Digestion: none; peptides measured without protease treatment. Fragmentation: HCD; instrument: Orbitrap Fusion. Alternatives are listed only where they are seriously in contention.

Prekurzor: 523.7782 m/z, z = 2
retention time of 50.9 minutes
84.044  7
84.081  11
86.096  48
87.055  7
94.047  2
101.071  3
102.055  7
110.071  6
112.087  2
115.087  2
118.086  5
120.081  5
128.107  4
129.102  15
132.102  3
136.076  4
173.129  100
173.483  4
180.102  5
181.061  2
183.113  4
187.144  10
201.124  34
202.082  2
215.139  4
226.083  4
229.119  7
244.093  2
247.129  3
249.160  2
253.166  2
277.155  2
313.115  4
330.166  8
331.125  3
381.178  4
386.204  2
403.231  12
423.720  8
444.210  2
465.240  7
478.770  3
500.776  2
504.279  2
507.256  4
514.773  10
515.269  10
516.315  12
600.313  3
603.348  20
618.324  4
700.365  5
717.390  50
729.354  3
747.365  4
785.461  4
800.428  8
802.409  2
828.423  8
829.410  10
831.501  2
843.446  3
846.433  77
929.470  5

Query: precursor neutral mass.
Applying (m/z − 1.00728) × 2 yields 1045.542 Da.

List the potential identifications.
SLENSLREV
Confidence: 0.99

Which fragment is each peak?
118.086 (y1) | 247.129 (y2) | 403.231 (y3) | 516.315 (y4) | 603.348 (y5) | 717.390 (y6) | 846.433 (y7) | 423.720 (y7^2) | 201.124 (b2) | 330.166 (b3) | 444.210 (b4) | 800.428 (b7) | 929.470 (b8) | 465.240 (b8^2) | 229.119 (y2-H2O) | 386.204 (y3-NH3) | 700.365 (y6-NH3) | 828.423 (y7-H2O) | 829.410 (y7-NH3) | 183.113 (b2-H2O) | 173.129 (a2) | 514.773 (p-H2O^2) | 515.269 (p-NH3^2) | 202.082 (int. NS) | 226.083 (int. EN-H2O) | 244.093 (int. EN) | 313.115 (int. ENS-H2O) | 331.125 (int. ENS) | 84.044 (Imm-E-H2O) | 86.096 (Imm-L/I) | 87.055 (Imm-N) | 102.055 (Imm-E) | 112.087 (Imm-R-NH3)

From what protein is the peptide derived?
Keratin, type I cytoskeletal 18 (KRT18, P05783), residues 319 to 327.

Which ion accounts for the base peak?
The annotation at m/z 173.129 is a2, which stands for the first 2 residues (SL), charge 1+, minus CO.